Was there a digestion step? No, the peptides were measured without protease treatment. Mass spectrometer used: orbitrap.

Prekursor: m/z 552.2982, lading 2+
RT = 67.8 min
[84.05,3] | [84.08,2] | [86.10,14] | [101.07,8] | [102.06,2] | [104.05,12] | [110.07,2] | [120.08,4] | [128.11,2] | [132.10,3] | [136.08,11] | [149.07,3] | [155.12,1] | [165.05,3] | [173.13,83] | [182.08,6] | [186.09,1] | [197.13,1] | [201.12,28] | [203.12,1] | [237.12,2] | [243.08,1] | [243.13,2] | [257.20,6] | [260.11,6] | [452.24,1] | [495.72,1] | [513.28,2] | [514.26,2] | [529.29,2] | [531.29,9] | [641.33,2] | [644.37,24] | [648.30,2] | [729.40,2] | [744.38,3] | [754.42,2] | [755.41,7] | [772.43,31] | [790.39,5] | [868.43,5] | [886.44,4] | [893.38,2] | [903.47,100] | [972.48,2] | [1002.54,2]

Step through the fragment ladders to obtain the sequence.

The precursor has m/z 552.2982 and charge 2+, which gives a neutral mass of 1102.582 Da.

y ladder from the C-terminus, baseline water + proton = 19.018:
y1 132.10: +113.08 = L/I
y ion 531.29: +399.19 = an unread stretch
y ion 644.37: +113.08 = L/I
y ion 772.43: +128.06 = Q
y ion 903.47: +131.04 = M
y ion 1002.54: +99.07 = V
From the final y ion to the full peptide (MH+): 101.05 = T

b ladder, starting at 1.007 for a proton, read from the N-terminus:
b2 201.12: +200.11 = possibly L/I + S, or T + V (order not shown)
b ion 729.40: +528.28 = an unread stretch
b ion 972.48: +243.08 = possibly D + Q, or E + N (order not shown)
Delta (MH+ - H2O - last b): 113.10 = L/I

The complement of y 531.29 lies 156.09 from b 729.40: R

Partial sequence: TVMQLR{243.08}L. Read L as L or I.

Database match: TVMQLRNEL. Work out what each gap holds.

Gap 243.08 -> NE (243.086)
Total: 1102.580 Da calculated, 1102.582 Da from the precursor.

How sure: 99%
Fragment assignments:
y1: 132.10
y4: 531.29
y5: 644.37
y6: 772.43
y7: 903.47
y7++: 452.24
y8: 1002.54
b2: 201.12
b6: 729.40
b8: 972.48
y2-H2O: 243.13
y4-H2O: 513.28
y4-NH3: 514.26
y6-H2O: 754.42
y6-NH3: 755.41
y7-NH3: 886.44
a2: 173.13
MQ internal: 260.11
MQLR internal: 529.29
Imm-E-H2O: 84.05
Imm-L/I: 86.10
Imm-Q: 101.07
Imm-E: 102.06
Imm-M: 104.05